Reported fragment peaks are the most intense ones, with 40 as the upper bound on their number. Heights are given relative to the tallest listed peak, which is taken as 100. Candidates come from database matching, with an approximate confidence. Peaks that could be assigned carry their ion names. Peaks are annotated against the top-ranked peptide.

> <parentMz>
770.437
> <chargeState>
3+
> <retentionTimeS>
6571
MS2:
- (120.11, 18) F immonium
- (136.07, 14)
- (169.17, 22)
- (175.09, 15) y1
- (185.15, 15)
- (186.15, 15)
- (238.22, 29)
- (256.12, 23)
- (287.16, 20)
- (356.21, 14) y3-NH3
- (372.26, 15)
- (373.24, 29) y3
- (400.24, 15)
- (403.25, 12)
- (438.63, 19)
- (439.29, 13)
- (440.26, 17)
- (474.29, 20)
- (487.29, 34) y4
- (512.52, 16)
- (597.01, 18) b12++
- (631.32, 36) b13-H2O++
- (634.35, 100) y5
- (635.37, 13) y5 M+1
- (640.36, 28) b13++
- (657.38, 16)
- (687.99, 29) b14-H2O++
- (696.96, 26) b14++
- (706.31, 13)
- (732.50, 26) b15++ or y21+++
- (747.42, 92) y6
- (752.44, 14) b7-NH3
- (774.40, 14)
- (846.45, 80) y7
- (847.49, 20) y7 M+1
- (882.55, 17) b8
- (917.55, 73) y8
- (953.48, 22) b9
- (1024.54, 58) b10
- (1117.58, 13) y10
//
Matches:
  NGNILAK[+58.0055]IAAPASLAVLFNPTR (confidence 0.25)
Measured neutral mass: 2308.289 Da

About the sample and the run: Sample conditions: organism: Salmonella enterica serovar Typhimurium; material: cells; medium: M9CA medium with glucose. Proteins were proteolysed with trypsin. The mass spectrometer was Orbitrap Fusion Lumos. Expect fragment mass errors of up to 0.5 m/z.